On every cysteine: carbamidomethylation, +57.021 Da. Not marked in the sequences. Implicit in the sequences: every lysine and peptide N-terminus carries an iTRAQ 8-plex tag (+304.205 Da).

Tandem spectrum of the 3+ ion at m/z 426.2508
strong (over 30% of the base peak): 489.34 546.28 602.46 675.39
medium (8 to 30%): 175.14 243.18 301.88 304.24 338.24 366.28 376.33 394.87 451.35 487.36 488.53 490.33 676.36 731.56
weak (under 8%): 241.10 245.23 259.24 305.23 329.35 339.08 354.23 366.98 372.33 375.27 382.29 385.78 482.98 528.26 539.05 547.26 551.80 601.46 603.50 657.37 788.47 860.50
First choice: ALLEEIER
Confidence in the match: high, 99%
Mods: only the fixed ones; Chemical formula: C49[13C]7H97N14[15N]O18; Theoretical neutral mass: 1275.7341 Da; Precursor error: -2.8 ppm; Intensity explained: 86%; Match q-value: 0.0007
Peaks accounted for:
  175.14 y(1)
  304.24 y(2)
  546.28 y(4)
  675.39 y(5)
  338.24 y(5)²⁺
  788.47 y(6)
  394.87 y(6)²⁺
  451.35 y(7)²⁺
  376.33 b(1)
  489.34 b(2)
  602.46 b(3)
  301.88 b(3)²⁺
  731.56 b(4)
  366.28 b(4)²⁺
  860.50 b(5)
  487.36 b(6)²⁺
  551.80 b(7)²⁺
  657.37 y(5)-H2O
  329.35 y(5)-H2O²⁺
  385.78 y(6)-H2O²⁺
  490.33 b(2) 13C
  547.26 y(4) 13C
  603.50 b(3) 13C
  676.36 y(5) 13C

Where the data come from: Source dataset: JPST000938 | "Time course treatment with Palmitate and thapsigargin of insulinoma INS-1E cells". The sample was taken from Rattus rattus. Protein digestion was performed with trypsin. Tandem mass spectra were obtained on LTQ Orbitrap Velos by means of CID fragmentation. Expect fragment mass errors of up to 0.5 m/z.